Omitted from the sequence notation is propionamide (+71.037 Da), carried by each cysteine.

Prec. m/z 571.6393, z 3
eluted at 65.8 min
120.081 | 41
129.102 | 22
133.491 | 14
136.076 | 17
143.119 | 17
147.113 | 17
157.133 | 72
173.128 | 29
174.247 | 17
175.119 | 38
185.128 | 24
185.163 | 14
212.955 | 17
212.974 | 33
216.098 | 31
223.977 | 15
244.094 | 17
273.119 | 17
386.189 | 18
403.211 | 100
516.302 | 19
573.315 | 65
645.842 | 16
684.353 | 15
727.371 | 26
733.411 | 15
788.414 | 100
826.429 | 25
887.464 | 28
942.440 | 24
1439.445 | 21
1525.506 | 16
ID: AIGLEDQVVSQGIPMR
Match probability: 0.99
Mods: none
Monoisotopic mass: 1711.8927 Da
Bonds covered: 8 of 15
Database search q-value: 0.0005
Protein match: Kynurenine 3-monooxygenase (KMO, A0A3Q1M294)
Position in protein: 68-83
Species: Bos taurus
Order taken from the database: A1-I2, G3-Q7, S10-Q11, P14-M15
Marked peaks: y3 at 403.211; y7 at 788.414; a2 at 157.133; y5 at 573.315; y1 at 175.119; internal SQ at 216.098; y8 at 887.464; b7 at 727.371; b8 at 826.429; b2 at 185.128; y4 at 516.302; y3-NH3 at 386.189; internal SQG at 273.119; internal DQ at 244.094; y6-NH3 at 684.353

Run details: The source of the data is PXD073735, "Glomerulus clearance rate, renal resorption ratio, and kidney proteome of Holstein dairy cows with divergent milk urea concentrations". The sample comes from Bos taurus. The sample: strain: German Holstein; material: kidney cortex and medulla; medium: total mixed ration, 15% crude protein. Digestion enzyme: trypsin. Spectra were acquired on Q Exactive HF.